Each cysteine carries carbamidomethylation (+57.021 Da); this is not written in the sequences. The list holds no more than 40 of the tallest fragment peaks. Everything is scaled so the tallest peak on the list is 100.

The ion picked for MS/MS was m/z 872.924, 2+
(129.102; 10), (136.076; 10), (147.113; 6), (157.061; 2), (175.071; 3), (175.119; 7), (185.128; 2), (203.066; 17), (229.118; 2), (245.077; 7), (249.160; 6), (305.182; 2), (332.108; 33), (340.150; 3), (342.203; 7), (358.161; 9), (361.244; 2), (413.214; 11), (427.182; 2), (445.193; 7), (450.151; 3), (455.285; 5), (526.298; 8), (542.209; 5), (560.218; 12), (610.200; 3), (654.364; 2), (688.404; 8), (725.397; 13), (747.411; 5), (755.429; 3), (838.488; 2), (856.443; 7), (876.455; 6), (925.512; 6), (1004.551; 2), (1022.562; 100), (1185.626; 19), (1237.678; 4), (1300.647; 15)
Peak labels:
ion	m/z
y1	147.113
y3	413.214
y4	526.298
y5	654.364
y6	725.397
y7	838.488
y8	925.512
y9	1022.562
y10	1185.626
y11	1300.647
b2	203.066
b3	332.108
b4	445.193
b5	560.218
y1-H2O	129.102
y9-H2O	1004.551
b4-H2O	427.182
b5-H2O	542.209
a2	175.071
int IA	185.128
int LD	229.118
int DE	245.077
int DEL-H2O	340.150
int DEL	358.161
imm Y	136.076
Proposed sequence: SDELDYPSIAQLHEK
Chance of being right: 0.99
Formula: C76H117N19O28; Calculated monoisotopic mass: 1743.8315 Da; Intensity explained: 81%; Bonds covered: 12 of 14; Protein: Integrin beta (NEMVEDRAFT_v1g91193, A7RRW0); Location: 263-277; Organism: Nematostella vectensis; Order taken from the database: S1-D2, H13-E14

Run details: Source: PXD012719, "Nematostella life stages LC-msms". The sample comes from Nematostella vectensis. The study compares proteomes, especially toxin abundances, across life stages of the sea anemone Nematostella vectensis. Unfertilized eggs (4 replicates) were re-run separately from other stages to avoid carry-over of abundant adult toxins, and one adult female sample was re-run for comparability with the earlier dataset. The proteins were cleaved with trypsin. The data come from Q Exactive. Peaks come from MaxQuant's processed lists, in which most multiply charged fragments are given as 1+.